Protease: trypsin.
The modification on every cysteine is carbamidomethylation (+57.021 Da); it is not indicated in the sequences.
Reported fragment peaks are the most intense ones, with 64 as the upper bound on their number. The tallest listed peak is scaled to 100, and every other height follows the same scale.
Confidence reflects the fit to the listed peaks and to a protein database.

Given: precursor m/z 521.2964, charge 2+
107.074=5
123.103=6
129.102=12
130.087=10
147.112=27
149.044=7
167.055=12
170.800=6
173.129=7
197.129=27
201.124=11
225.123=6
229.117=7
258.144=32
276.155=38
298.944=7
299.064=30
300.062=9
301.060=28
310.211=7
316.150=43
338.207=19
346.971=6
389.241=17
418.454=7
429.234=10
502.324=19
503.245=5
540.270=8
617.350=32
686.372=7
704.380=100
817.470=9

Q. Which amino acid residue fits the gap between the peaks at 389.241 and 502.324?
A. For a gap of 113.083, the match is leucine or isoleucine (L/I), with residue mass 113.084.

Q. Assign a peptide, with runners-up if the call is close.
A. [Gln->pyro-Glu]-QLLSDLIEK
Confidence: 99%

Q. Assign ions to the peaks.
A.
129.102: y1-H2O
130.087: y1-NH3
147.112: y1
173.129: LS-CO internal
197.129: a2
201.124: LS internal
225.123: b2
229.117: DL internal
258.144: y2-H2O
276.155: y2
310.211: a3
316.150: LSD internal
338.207: b3
389.241: y3
429.234: LLSD internal
502.324: y4
540.270: b5
617.350: y5
686.372: y6-H2O
704.380: y6
817.470: y7

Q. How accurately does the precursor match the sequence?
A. Computed m/z 521.2950, giving +2.8 ppm error.

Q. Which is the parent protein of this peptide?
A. Plexin-A1 (Plxna1, P70206, Mus musculus), residues 1408 to 1416 (other genes whose proteins hold it: 1).